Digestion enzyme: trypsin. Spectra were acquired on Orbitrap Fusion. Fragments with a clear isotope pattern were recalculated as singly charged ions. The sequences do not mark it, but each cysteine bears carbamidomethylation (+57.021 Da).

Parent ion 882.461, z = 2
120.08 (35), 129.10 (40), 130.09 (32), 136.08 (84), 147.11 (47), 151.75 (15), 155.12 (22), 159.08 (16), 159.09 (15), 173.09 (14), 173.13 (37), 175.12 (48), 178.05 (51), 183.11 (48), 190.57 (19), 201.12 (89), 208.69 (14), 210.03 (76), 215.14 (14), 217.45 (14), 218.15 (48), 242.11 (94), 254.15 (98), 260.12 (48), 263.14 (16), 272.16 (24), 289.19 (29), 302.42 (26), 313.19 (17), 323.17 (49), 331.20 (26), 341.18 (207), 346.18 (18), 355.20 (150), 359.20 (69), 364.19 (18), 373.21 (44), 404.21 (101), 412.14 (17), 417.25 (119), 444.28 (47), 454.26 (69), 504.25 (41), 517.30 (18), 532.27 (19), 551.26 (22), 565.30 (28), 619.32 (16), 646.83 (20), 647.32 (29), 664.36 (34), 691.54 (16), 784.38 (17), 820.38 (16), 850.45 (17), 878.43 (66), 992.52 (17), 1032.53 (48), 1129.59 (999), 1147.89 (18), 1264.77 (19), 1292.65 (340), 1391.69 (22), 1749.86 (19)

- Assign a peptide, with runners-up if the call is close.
  ISATVYPGSSGIVDIER
Certainty: very high, 99%
Close rivals: none

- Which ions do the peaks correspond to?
  - y_1, 175.12
- y_3, 417.25
- y_4, 532.27
- y_10, 1032.53
- y_11, 1129.59
- y_11(2+), 565.30
- y_12, 1292.65
- y_12(2+), 646.83
- b_2, 201.12
- b_3, 272.16
- b_4, 373.21
- b_2-H2O, 183.11
- b_3-H2O, 254.15
- b_4-H2O, 355.20
- b_5-H2O, 454.26
- a_2, 173.13
- internal-SA, 159.08
- internal-AT, 173.09
- internal-PGS, 242.11
- internal-SAT, 260.12
- internal-VY, 263.14
- internal-TVY-H2O, 346.18
- internal-SATV, 359.20
- internal-TVY, 364.19
- imm Y, 136.08

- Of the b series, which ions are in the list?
  b2, b3 and b4.

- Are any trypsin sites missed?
  None present.